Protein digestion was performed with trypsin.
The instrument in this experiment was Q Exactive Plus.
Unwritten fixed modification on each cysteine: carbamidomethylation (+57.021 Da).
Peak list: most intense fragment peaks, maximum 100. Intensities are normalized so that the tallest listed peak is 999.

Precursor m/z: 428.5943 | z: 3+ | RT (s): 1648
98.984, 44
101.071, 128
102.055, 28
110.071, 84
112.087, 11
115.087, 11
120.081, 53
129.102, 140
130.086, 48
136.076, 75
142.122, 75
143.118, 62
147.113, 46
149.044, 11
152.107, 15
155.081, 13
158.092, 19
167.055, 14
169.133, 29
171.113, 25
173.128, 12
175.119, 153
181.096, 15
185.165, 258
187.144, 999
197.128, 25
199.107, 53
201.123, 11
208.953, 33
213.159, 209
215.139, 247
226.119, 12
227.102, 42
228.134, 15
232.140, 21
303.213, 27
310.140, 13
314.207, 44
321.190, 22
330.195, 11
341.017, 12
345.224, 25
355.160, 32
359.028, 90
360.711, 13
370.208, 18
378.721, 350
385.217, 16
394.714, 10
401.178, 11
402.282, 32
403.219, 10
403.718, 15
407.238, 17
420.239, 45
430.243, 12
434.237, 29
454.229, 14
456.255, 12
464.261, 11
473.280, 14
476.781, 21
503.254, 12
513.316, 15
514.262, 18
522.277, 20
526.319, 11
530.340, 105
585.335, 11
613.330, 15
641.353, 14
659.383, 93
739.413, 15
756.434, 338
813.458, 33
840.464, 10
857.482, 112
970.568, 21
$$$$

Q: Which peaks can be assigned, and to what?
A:
175.119	y1
303.213	y2
402.282	y3
530.340	y4
659.383	y5
330.195	y5^2
756.434	y6
378.721	y6^2
857.482	y7
970.568	y8
215.139	b2
314.207	b3
158.092	y1-NH3
513.316	y4-NH3
321.190	y5-H2O^2
739.413	y6-NH3
370.208	y6-NH3^2
840.464	y7-NH3
420.239	y7-H2O^2
476.781	y8-H2O^2
526.319	y9-H2O^2
197.128	b2-H2O
187.144	a2
171.113	int TP-CO
181.096	int TP-H2O
185.165	int IV-CO
199.107	int TP
213.159	int IV
227.102	int PE
228.134	int QV
355.160	int PEQ
454.229	int PEQV
101.071	immonium Q
102.055	immonium E
112.087	immonium R-NH3

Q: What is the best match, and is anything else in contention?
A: TIVLTPEQVKR
Confidence: confident
Next best: none in contention

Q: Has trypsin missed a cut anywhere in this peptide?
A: The chain stayed uncut after K10, which makes 1.

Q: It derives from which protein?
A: Photosystem II extrinsic protein V (psbV, A0T0C6), residues 44 to 54.

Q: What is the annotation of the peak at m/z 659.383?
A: m/z 659.383 = y5; the last 5 residues (EQVKR), charge 1+.